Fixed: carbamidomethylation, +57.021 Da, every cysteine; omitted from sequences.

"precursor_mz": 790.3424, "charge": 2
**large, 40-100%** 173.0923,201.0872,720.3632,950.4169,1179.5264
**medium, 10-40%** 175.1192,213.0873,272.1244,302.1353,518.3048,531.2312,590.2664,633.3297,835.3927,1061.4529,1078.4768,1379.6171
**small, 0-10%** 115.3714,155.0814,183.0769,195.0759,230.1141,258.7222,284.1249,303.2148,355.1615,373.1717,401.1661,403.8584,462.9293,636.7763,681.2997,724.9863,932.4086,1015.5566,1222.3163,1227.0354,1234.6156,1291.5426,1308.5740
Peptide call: AEAETQDDSDSQKR (fairly high, 90%)
Molecular formula: C60H98N20O30
Error: -3.5 ppm
Cleavages seen: 11 of 13
Ion assignments: {"173.0923": "a(2)", "175.1192": "y(1)", "183.0769": "b(2)-H2O", "201.0872": "b(2)", "230.1141": "int TQ", "272.1244": "b(3)", "284.1249": "int AET-H2O", "302.1353": "int AET", "303.2148": "y(2)", "373.1717": "a(4)", "401.1661": "b(4)", "518.3048": "y(4)", "531.2312": "y(9)-NH3(2+)", "590.2664": "y(10)(2+)", "633.3297": "y(5)", "681.2997": "y(12)-H2O(2+)", "720.3632": "y(6)", "835.3927": "y(7)", "932.4086": "y(8)-H2O", "950.4169": "y(8)", "1061.4529": "y(9)-NH3", "1078.4768": "y(9)", "1179.5264": "y(10)", "1291.5426": "y(11)-NH3", "1308.5740": "y(11)", "1379.6171": "y(12)"}

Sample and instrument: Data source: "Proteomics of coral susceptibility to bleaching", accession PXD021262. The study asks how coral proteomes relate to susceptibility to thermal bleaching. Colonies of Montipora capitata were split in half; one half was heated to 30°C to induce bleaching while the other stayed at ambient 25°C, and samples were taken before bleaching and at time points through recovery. Experimental condition: organism: Montipora capitata; material: coral tissue and skeletal matrix. Digestion: trypsin. Acquisition: HCD on Q Exactive.